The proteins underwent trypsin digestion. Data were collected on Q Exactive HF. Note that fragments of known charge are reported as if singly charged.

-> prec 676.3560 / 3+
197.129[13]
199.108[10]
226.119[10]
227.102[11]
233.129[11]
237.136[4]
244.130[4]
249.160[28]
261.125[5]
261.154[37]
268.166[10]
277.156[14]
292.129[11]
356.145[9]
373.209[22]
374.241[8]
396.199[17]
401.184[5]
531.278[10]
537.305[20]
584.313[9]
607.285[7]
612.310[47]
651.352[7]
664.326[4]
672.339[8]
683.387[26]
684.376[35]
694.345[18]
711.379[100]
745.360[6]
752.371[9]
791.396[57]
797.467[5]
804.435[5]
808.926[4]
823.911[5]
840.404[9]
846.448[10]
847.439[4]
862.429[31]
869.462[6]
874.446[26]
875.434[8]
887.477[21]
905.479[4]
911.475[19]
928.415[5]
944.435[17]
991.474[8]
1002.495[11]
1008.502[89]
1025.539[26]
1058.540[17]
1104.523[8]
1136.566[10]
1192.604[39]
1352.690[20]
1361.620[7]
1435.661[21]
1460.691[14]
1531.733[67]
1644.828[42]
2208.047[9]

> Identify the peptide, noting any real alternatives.
ERPASAVYQNNLFYINK
Match confidence: 0.90

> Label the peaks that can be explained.
261.15  y2
374.24  y3
537.31  y4
684.38  y5
797.47  y6
1025.54  y8
1644.83  y14
612.31  b6
711.38  b7
874.45  b8
1002.50  b9
672.34  b12 2+
244.13  y2-NH3
1008.50  y8-NH3
1136.57  y9-NH3
862.43  y15-H2O 2+
694.35  b7-NH3
607.29  b11-NH3 2+
875.43  b15-NH3 2+
584.31  a6
683.39  a7
846.45  a8
249.16  int. YI-CO
277.16  int. YI
292.13  int. YQ